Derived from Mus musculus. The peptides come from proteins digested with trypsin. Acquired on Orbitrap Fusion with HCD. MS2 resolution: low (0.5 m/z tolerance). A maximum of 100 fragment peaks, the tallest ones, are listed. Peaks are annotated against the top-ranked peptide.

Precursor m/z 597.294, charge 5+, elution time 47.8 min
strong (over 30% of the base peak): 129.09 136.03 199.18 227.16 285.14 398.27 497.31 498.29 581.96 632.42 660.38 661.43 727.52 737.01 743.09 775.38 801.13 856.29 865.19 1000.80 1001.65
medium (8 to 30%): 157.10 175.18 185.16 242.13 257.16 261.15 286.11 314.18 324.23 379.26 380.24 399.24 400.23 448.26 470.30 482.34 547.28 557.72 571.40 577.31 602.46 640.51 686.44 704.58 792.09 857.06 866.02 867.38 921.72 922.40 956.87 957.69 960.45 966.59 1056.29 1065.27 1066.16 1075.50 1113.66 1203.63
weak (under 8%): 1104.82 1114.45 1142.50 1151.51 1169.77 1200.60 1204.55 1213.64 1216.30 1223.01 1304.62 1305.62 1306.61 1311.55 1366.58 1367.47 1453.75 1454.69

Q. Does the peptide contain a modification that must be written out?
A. No.

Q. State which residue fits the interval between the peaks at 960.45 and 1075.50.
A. It works out to 115.05, which fits aspartate (D) (residue mass 115.03).

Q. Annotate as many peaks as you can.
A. 261.15 [y3], 960.45 [y9], 1075.50 [y10], 1203.63 [y11], 602.46 [y11(2+)], 1366.58 [y12], 1453.75 [y13], 727.52 [y13(2+)], 801.13 [y14(2+)], 865.19 [y15(2+)], 577.31 [y15(3+)], 921.72 [y16(2+)], 956.87 [y17(2+)], 1000.80 [y18(2+)], 1065.27 [y19(2+)], 1113.66 [y20(2+)], 743.09 [y20(3+)], 775.38 [y21(3+)], 285.14 [b2], 398.27 [b3], 497.31 [b4], 660.38 [b5], 379.26 [b6(2+)], 856.29 [b22(3+)], 129.09 [y1-H2O], 792.09 [y14-H2O(2+)], 380.24 [b3-H2O], 257.16 [a2], 136.03 [Y immonium], 399.24 [b3 M+1], 498.29 [b4 M+1], 661.43 [b5 M+1], 1204.55 [y11 M+1], 1367.47 [y12 M+1], 1454.69 [y13 M+1]

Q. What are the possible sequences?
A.
* HFIVYPPESAIQFSYKDEENGNRGGK (99%)

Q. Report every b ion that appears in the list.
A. b2, b3, b4, b5, b6 and b22.